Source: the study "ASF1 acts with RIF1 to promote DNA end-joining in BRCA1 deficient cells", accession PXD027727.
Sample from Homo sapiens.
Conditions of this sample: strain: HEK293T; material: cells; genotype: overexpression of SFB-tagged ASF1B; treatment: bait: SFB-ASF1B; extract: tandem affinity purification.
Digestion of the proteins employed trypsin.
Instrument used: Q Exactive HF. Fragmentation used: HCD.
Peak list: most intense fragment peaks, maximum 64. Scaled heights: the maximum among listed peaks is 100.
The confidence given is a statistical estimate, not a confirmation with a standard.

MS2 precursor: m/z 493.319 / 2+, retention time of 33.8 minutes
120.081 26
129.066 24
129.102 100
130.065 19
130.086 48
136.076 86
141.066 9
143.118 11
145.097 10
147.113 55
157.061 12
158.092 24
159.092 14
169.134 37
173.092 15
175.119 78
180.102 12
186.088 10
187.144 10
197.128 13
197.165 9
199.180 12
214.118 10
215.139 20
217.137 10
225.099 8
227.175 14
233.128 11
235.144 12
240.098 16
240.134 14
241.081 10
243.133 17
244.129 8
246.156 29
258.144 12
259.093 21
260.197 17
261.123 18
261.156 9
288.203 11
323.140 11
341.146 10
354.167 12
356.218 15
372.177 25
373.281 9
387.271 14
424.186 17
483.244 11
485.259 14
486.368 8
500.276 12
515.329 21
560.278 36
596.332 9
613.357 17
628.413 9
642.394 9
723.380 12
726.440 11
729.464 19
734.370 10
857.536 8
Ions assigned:
129.102 → y1-H2O
130.086 → y1-NH3
147.113 → y1
240.134 → b2-H2O
258.144 → b2
260.197 → y2
373.281 → y3
483.244 → b4-NH3
486.368 → y4
500.276 → b4
596.332 → b5-NH3
613.357 → b5
726.440 → b6
857.536 → y7
Ranked matches:
* KEEILLIK	95%
Modifications: none
Molecular formula: C46H84N10O13
Monoisotopic mass: 984.6219 Da
Bonds covered: 6 of 7
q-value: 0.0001
Protein: Multifunctional protein CAD (CAD, P27708)
Position in protein: 1618-1625
Taxon: Homo sapiens